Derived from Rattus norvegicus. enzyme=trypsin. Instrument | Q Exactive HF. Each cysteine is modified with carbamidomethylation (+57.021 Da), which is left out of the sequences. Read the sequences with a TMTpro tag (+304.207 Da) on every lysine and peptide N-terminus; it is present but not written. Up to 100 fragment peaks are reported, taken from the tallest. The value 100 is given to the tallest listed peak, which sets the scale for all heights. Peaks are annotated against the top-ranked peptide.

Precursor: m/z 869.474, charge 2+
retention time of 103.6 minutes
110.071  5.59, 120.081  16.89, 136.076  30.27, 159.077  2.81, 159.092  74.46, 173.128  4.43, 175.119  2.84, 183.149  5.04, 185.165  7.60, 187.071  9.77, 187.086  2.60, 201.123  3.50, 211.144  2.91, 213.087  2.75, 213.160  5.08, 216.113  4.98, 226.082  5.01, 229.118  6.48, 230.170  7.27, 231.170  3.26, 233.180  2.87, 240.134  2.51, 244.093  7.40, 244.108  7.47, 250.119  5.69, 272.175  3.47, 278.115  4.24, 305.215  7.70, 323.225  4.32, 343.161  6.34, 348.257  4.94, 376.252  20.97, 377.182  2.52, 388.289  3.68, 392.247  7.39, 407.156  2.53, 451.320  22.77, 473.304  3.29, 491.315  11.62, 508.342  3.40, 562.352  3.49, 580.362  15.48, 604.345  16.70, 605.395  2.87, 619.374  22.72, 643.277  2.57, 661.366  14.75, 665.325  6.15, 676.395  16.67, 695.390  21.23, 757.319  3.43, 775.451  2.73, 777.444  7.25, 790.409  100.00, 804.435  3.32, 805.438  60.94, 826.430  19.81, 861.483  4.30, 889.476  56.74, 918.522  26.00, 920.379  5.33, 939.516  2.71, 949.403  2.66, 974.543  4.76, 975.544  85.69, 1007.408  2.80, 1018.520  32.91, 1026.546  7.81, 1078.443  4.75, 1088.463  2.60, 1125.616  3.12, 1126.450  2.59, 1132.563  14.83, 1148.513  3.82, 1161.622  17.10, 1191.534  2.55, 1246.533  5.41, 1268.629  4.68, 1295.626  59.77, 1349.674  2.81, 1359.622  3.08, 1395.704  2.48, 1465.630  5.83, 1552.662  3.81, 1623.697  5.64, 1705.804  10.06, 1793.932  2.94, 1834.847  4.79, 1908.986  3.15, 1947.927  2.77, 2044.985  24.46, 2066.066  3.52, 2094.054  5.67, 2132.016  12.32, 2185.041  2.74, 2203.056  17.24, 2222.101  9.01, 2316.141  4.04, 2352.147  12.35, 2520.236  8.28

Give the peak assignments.
y2+ = 231.170, b1+ = 376.252, b2+ = 473.304, b3+ = 604.345, b4+ = 661.366, b5+ = 790.409, b6+ = 889.476, b7+ = 1018.520, b8+ = 1132.563, b9+ = 1295.626, y2-H2O+ = 213.160, a1+ = 348.257, a6+ = 861.483, int VEN = 343.161, int NYV = 377.182, int ENY = 407.156, int PMGEVE = 643.277, Imm-Y = 136.076, intact tag = 305.215

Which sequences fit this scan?
1. APMGEVENYVIVL [99%]

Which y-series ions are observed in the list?
y2.

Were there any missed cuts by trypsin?
Missed sites: 0.

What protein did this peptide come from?
Tenascin-R (Tnr, Q05546), residues 973 to 985.